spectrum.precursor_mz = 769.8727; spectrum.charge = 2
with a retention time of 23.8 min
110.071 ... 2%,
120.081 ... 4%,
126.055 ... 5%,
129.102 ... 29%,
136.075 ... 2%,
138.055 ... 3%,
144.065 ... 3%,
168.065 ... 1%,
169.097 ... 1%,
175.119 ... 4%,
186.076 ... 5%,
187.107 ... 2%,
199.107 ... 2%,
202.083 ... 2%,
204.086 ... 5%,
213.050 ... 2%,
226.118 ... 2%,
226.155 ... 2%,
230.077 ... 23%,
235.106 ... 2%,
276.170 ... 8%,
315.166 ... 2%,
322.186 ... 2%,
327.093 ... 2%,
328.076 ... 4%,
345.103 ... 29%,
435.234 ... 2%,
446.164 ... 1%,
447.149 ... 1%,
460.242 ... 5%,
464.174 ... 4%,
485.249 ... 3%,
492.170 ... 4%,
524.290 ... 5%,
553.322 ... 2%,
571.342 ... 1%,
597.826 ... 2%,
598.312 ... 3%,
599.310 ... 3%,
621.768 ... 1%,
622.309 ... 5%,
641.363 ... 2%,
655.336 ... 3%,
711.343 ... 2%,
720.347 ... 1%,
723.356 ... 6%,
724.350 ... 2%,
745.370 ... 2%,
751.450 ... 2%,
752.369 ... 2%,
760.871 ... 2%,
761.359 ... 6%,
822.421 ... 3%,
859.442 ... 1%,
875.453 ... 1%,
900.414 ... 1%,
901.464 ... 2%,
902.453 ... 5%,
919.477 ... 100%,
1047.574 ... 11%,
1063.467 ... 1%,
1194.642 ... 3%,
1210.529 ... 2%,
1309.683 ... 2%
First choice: NDDFKPVTHYFR (0.99)
Calculated monoisotopic mass: 1537.7314 Da; Explained intensity: 74%; Bonds covered: 10 of 11; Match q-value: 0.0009; Protein match: hydroxyacylglutathione hydrolase (LOC103512238, A0A3Q0J3M7); Observed mass: 1537.731 Da
Labelled peaks: 110.071 (immonium H), 120.081 (immonium F), 136.075 (immonium Y), 175.119 (y1), 202.083 (a2), 213.050 (b2-17), 226.155 (int. KP), 230.077 (b2), 276.170 (int. FK), 322.186 (y2), 327.093 (b3-18), 328.076 (b3-17), 345.103 (b3), 435.234 (int. PVTH), 460.242 (y7(2+)), 464.174 (a4), 485.249 (y3), 492.170 (b4), 524.290 (y8(2+)), 597.826 (y9(2+)), 622.309 (y4), 655.336 (y10(2+)), 723.356 (y5), 745.370 (int. PVTHYF), 760.871 (p-18(2+)), 761.359 (p-17(2+)), 822.421 (y6), 900.414 (b8-17), 901.464 (y7-18), 902.453 (y7-17), 919.477 (y7), 1047.574 (y8), 1194.642 (y9)

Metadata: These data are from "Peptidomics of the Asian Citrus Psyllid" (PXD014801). Derived from Diaphorina citri. Peptides extracted with phenol, chloroform/methanol or TCA/acetone methods, separated by centrifugal ultrafiltration, desalted, and analysed by high-resolution LC-MS/MS on an Orbitrap Fusion Lumos. Note that the peptides were measured with no protease digestion. Spectrometer: Orbitrap Fusion Lumos.